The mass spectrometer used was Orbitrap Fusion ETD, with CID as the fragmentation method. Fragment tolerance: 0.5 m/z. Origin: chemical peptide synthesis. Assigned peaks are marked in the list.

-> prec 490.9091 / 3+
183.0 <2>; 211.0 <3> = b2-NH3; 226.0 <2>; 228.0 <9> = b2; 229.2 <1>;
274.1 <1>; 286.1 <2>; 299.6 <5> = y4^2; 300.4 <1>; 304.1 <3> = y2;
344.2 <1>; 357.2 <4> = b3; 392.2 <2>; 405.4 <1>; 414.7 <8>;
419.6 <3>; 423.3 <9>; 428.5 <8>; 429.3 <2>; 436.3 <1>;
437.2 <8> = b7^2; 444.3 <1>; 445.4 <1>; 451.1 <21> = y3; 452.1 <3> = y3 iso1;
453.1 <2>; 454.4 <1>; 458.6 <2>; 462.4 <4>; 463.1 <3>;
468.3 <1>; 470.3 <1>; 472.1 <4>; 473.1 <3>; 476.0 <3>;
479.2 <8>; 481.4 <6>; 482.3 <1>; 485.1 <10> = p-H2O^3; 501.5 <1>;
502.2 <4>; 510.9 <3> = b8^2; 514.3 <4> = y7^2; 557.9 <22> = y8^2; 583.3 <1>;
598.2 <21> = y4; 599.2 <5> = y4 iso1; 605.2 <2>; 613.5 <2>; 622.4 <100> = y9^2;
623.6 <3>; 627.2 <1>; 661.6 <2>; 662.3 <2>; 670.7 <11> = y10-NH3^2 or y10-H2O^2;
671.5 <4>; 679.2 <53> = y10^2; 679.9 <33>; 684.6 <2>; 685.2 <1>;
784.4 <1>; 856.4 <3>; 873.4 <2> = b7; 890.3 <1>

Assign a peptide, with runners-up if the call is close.
INESRSWFFER
P(correct): 99%
Not ruled out: n/a

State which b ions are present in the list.
b2, b3, b7 and b8.

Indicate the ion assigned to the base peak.
The signal at m/z 622.4 is annotated y9^2: the last 9 residues (ESRSWFFER), charge 2+.

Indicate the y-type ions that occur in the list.
y2, y3, y4, y7, y8, y9 and y10.

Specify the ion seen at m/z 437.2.
Peak at m/z 437.2, assigned b7^2: the first 7 residues (INESRSW), charge 2+.